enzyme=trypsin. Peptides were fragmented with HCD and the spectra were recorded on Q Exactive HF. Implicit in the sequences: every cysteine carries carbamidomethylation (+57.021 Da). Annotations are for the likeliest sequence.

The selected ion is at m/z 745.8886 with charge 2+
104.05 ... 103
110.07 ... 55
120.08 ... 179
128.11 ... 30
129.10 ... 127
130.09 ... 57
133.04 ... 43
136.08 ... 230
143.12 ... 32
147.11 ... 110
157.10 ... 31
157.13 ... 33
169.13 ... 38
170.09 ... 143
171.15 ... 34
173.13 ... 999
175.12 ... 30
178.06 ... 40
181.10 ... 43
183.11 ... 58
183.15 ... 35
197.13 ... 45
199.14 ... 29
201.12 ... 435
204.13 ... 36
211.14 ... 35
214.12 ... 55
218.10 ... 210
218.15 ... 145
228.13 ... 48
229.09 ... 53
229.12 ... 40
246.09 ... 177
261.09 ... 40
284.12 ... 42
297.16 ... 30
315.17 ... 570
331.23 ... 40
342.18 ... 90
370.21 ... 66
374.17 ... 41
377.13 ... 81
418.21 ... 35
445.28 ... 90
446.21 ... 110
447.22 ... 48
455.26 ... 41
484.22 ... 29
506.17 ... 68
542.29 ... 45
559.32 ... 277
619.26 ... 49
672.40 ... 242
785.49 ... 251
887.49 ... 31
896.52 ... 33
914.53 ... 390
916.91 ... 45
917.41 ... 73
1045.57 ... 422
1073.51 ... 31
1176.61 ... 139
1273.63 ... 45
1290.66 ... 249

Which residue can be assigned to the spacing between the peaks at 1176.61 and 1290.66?
Between the peaks lies a gap of 114.05, matching asparagine (N), for which the residue mass is 114.04.

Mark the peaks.
imm M: 104.05
y1-H2O+: 129.10
y1-NH3+: 130.09
y1+: 147.11
a2+: 173.13
b2-H2O+: 183.11
b2+: 201.12
int(VN): 214.12
int(NM-CO): 218.10
y2+: 218.15
int(IN): 228.13
int(NN): 229.09
int(NM): 246.09
int(ME): 261.09
b3-H2O+: 297.16
b3+: 315.17
y3+: 331.23
int(INN): 342.18
int(MEL): 374.17
int(NMM): 377.13
a4+: 418.21
y4+: 445.28
b4+: 446.21
int(LINN): 455.26
int(NMME): 506.17
y5-NH3+: 542.29
y5+: 559.32
y6+: 672.40
y7+: 785.49
y8-H2O+: 896.52
y8+: 914.53
y9+: 1045.57
y10+: 1176.61
b11+: 1273.63
y11+: 1290.66

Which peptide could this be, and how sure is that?
TVNMMELINNIAK - 99%